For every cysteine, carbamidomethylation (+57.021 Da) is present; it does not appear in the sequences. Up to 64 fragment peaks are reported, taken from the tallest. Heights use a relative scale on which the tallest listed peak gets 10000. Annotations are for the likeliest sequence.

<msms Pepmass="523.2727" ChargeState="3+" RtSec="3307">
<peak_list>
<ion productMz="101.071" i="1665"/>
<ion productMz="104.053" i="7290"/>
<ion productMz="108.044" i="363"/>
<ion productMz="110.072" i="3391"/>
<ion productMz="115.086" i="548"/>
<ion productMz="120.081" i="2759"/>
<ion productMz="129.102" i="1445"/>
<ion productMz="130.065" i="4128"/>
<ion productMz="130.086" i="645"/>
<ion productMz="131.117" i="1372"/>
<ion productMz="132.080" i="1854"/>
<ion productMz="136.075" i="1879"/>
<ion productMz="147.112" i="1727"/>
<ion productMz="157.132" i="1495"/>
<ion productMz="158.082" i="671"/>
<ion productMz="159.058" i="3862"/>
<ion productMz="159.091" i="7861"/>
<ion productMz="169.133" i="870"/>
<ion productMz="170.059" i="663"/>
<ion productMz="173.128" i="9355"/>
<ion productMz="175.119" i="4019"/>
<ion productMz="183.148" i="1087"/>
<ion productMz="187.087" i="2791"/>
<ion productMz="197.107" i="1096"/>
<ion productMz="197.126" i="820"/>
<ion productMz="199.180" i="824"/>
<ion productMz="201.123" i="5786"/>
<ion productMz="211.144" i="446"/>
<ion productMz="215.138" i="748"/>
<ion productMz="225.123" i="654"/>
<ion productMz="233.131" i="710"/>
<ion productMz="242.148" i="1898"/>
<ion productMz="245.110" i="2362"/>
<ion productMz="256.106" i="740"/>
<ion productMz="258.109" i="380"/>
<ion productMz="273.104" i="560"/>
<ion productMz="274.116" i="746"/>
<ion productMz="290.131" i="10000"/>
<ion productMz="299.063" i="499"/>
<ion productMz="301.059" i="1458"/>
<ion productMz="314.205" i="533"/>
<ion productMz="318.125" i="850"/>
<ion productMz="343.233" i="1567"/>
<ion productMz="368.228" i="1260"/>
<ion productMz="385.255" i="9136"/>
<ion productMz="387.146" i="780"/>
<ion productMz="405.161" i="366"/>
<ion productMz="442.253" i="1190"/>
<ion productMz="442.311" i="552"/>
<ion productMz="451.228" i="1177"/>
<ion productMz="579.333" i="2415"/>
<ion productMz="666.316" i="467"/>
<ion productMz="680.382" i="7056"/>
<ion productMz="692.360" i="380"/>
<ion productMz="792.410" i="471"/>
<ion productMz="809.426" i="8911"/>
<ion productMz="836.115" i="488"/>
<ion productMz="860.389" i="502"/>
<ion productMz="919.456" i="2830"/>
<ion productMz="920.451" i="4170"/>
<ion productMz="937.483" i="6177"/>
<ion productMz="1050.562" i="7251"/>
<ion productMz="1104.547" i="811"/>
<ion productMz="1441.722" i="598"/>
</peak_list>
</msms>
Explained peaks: 175.12 is y1; 385.26 is y3; 579.33 is y5; 680.38 is y6; 809.43 is y7; 937.48 is y8; 1050.56 is y9; 318.13 is b2; 405.16 is b3; 368.23 is y3-NH3; 920.45 is y8-NH3; 387.15 is b3-H2O; 290.13 is a2; 173.13 is int. SI-CO; 183.15 is int. PI-CO; 201.12 is int. SI; 211.14 is int. PI; 242.15 is int. LQ; 256.11 is int. WS-H2O; 258.11 is int. QE; 274.12 is int. WS; 314.21 is int. SIL; 101.07 is imm. Q; 104.05 is imm. M; 110.07 is imm. H; 159.09 is imm. W
First choice: MWSILQETGHPIR
Est. probability: 99%
Mods: none; Elemental formula: C70H110N20O19S; Calculated mass: 1566.7977 Da; Intensity explained: 68%; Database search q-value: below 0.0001; Neutral mass: 1566.796 Da

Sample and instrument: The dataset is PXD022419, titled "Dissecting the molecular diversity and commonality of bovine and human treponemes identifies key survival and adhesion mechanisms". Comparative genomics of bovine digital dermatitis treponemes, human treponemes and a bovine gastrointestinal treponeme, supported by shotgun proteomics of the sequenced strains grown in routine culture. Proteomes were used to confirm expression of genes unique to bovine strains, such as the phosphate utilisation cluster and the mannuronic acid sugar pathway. Sample details: material: cell pellet. Proteolysis: trypsin. The data come from Q Exactive.